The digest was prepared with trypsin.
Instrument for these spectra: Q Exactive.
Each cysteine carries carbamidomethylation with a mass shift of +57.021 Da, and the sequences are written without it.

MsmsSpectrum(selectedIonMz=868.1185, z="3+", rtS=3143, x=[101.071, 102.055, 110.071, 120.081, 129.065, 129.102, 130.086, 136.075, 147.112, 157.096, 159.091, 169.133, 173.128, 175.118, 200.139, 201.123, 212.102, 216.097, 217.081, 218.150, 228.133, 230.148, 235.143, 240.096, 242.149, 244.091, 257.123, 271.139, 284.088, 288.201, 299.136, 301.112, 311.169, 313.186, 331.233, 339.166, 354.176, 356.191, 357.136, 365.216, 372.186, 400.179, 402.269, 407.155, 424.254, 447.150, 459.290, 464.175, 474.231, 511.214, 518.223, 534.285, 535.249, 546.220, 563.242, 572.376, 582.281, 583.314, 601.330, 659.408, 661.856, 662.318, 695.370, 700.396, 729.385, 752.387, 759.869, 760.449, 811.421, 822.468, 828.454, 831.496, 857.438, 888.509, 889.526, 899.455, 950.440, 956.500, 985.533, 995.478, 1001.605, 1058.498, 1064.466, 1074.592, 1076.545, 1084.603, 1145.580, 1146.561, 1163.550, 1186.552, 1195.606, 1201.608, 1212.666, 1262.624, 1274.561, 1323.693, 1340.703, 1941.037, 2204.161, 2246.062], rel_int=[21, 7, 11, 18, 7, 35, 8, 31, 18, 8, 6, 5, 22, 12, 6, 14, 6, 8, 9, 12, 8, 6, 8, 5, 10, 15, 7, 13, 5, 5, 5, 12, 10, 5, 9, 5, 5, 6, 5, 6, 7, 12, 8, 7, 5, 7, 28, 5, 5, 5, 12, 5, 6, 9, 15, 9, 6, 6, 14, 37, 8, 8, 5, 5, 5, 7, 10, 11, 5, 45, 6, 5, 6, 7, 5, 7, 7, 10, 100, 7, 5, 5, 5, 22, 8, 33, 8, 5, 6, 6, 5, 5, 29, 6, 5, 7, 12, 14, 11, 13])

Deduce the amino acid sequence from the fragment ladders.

The precursor at m/z 868.1185, charge 3+, has a neutral mass of 2601.334 Da.

y series from the C-terminal end, starting value H2O + H+ (19.018):
y1 147.112: +128.094 = K
y2 218.150: +71.038 = A
y3 331.233: +113.083 = L/I
y4 402.269: +71.036 = A
y5 459.290: +57.021 = G
y6 572.376: +113.086 = L/I
y7 659.408: +87.032 = S
y8 822.468: +163.060 = Y
y9 985.533: +163.065 = Y
y10 1084.603: +99.070 = V
y11 1212.666: +128.063 = Q
y(n) 1941.037: +728.371 = a stretch of undetermined residues
Subtracting the last y ion from MH+: 661.30 = a stretch of undetermined residues

b series, read from the N-terminus, beginning at a proton (1.007):
b(n) 157.096: +156.089 = perhaps R, or G + V (order unknown)
b(n) 271.139: +114.043 = N
b(n) 400.179: +129.040 = E
b(n) 563.242: +163.063 = Y
b(n) 662.318: +99.076 = V
b(n) 1076.545: +414.227 = a stretch of undetermined residues

The complement of y 1212.666 lies 314.14 from b 1076.545: perhaps Q + W (order unknown)

Partial sequence: <156.089>NEYV<414.227><314.14>QVYYSLGALAK. Each L may be isoleucine.

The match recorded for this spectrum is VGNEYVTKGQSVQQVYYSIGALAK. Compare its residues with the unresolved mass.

Gap 156.089 -> VG (156.090)
Gap 414.227 -> TKGQ (414.223)
Gap 314.14 -> SVQ (314.159)
Total: 2601.344 Da calculated, 2601.334 Da from the precursor.

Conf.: 0.99
Fragment annotation: 147.112 [y1+], 218.150 [y2+], 331.233 [y3+], 402.269 [y4+], 459.290 [y5+], 230.148 [y5++], 572.376 [y6+], 659.408 [y7+], 822.468 [y8+], 985.533 [y9+], 1084.603 [y10+], 1212.666 [y11+], 1340.703 [y12+], 1941.037 [y18+], 157.096 [b2+], 271.139 [b3+], 400.179 [b4+], 563.242 [b5+], 662.318 [b6+], 1076.545 [b10+], 1163.550 [b11+], 582.281 [b11++], 1262.624 [b12+], 759.869 [b14++], 130.086 [y1-NH3+], 200.139 [y2-H2O+], 201.123 [y2-NH3+], 534.285 [y10-NH3++], 1323.693 [y12-NH3+], 661.856 [y12-H2O++], 546.220 [b5-NH3+], 1146.561 [b11-NH3+], 129.102 [a2+], 372.186 [a4+], 535.249 [a5+], 129.065 [internal-GA], 216.097 [internal-QS], 228.133 [internal-VQ], 242.149 [internal-IGA], 244.091 [internal-NE], 257.123 [internal-QQ], 301.112 [internal-GNE], 313.186 [internal-GALA], 356.191 [internal-VQQ], 407.155 [internal-NEY], 464.175 [internal-GNEY], 101.071 [Q immonium], 102.055 [E immonium], 136.075 [Y immonium]